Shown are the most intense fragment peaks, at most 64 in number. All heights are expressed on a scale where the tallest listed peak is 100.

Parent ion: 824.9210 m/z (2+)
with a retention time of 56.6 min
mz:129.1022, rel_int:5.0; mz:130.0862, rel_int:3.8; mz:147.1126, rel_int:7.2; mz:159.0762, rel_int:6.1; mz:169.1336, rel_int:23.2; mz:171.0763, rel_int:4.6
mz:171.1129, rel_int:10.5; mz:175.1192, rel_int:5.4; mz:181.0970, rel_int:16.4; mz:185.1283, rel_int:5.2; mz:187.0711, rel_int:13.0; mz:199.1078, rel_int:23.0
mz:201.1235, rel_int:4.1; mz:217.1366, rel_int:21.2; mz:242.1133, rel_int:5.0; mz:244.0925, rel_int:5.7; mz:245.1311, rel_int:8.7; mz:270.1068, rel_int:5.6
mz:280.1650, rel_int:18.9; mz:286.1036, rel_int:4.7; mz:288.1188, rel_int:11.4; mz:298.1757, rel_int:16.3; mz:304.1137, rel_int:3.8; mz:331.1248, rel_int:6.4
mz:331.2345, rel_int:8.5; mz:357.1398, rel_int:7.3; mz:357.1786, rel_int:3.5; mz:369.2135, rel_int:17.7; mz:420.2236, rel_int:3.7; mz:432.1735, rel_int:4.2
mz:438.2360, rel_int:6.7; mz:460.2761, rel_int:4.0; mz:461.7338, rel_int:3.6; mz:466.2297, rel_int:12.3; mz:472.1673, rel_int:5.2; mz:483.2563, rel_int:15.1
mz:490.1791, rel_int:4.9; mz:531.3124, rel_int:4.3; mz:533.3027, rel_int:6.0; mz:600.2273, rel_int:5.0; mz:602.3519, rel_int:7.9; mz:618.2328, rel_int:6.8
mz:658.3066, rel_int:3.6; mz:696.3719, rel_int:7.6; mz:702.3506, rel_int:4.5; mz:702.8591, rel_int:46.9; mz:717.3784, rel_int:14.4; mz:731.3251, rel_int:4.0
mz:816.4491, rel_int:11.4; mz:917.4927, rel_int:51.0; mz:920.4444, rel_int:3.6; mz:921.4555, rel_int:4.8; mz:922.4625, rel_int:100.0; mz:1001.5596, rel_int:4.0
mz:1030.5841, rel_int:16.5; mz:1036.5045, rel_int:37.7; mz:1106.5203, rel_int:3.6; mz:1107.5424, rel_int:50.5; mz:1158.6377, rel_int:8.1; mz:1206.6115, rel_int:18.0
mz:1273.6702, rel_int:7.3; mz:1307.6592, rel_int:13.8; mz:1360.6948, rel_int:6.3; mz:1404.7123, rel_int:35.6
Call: LMPTVANPEYASLSR
Match confidence: confident, 99%
Could also be: none
Modified residues: none
Chemical formula: C72H117N19O23S
Monoisotopic mass: 1647.8290 Da
Mass error: -1.0 ppm
Cleavages seen: 9 of 14
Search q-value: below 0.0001
Source protein: Uracil-xanthine permease (Pden_3917, A1B8Y9)
Location: 200-214
Peak assignments: y1 175.12 | y5 533.30 | y6 696.37 | y8 922.46 | y8²⁺ 461.73 | y9 1036.50 | y10 1107.54 | y11 1206.61 | y12 1307.66 | y13 1404.71 | y13²⁺ 702.86 | b2 245.13 | a2 217.14 | internal AS 159.08 | internal VA 171.11 | internal PT-H2O 181.10 | internal PT 199.11 | internal TV 201.12 | internal PTV-H2O 280.17 | internal PTV 298.18 | internal PTVA 369.21 | internal PTVAN 483.26

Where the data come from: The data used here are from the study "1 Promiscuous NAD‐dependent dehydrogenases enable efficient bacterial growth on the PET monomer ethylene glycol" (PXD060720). The specimen is from Paracoccus denitrificans SD1. Experimental condition: material: cells. enzyme=trypsin. Recorded with HCD fragmentation (instrument: Orbitrap Exploris 480).